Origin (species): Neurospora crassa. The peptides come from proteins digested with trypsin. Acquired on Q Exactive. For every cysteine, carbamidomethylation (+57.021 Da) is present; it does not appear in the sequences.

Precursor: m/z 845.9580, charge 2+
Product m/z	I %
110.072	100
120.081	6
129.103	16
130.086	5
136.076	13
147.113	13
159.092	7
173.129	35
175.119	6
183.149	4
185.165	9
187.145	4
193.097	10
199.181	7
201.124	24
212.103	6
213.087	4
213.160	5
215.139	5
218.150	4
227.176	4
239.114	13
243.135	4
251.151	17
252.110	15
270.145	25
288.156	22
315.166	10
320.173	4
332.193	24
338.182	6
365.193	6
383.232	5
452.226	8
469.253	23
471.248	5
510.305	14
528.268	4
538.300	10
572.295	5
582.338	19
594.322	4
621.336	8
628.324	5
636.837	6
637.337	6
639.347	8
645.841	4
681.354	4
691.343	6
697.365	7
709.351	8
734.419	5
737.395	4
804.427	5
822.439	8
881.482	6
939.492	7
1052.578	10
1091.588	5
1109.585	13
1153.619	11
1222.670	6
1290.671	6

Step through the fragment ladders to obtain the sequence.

The precursor appears at m/z 845.9580 with charge 2+; its neutral mass is 1689.901 Da.

Stepping through the y ions from the C-terminus, beginning from water plus a proton (19.018):
y1 147.113: +128.095 = K
y2 218.150: +71.037 = A
y3 332.193: +114.043 = N
y4 469.253: +137.060 = H
y5 582.338: +113.085 = L/I
y6 697.365: +115.027 = D
y8 939.492: +242.127 = tentatively E + L/I, or K + N, order unknown
y9 1052.578: +113.086 = L/I
y10 1153.619: +101.041 = T
y11 1290.671: +137.052 = H
Step from the last y ion to MH+: 400.24 = a gap (residues unknown)

The b series goes from the N-terminus, and its starting value is a proton (1.007):
b2 201.124: +200.117 = tentatively L/I + S, or T + V, order unknown
b3 288.156: +87.032 = S
b5 538.300: +250.144 = tentatively H + L/I, order unknown
b6 639.347: +101.047 = T
b8 881.482: +242.135 = tentatively E + L/I, or K + N, order unknown
b10 1109.585: +228.103 = tentatively D + L/I, or E + V, or M + P, or N + N, order unknown
b11 1222.670: +113.085 = L/I

From b 288.156, y 1290.671 and the neutral mass: 113.09 = L/I
From b 881.482, y 939.492 and the neutral mass: 129.06 = E
From b 881.482, y 697.365 and the neutral mass: 113.07 = L/I

So far the sequence reads <200.117>SLHTLELDLHNAK, with masses in place of the unread parts. Leu and Ile weigh the same, so both are written L.

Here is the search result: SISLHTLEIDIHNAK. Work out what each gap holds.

The gap of 200.117 is SI, calculated 200.116.
Peptide mass: 1689.905 Da (calculated).

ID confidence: very high
Labelled peaks: 147.11 (y1), 218.15 (y2), 332.19 (y3), 469.25 (y4), 582.34 (y5), 697.37 (y6), 939.49 (y8), 1052.58 (y9), 1153.62 (y10), 1290.67 (y11), 645.84 (y11++), 201.12 (b2), 288.16 (b3), 538.30 (b5), 639.35 (b6), 881.48 (b8), 1109.59 (b10), 1222.67 (b11), 737.40 (b13++), 129.10 (y1-H2O), 130.09 (y1-NH3), 315.17 (y3-NH3), 452.23 (y4-NH3), 636.84 (y11-H2O++), 637.34 (y11-NH3++), 270.15 (b3-H2O), 383.23 (b4-H2O), 621.34 (b6-H2O), 734.42 (b7-H2O), 173.13 (a2), 510.31 (a5), 187.15 (int(TL-CO)), 215.14 (int(TL)), 239.11 (int(HT)), 243.14 (int(LE)), 251.15 (int(LH)), 252.11 (int(HN)), 320.17 (int(SLH-H2O)), 338.18 (int(SLH)), 365.19 (int(IHN)), 471.25 (int(LEID)), 110.07 (imm(H))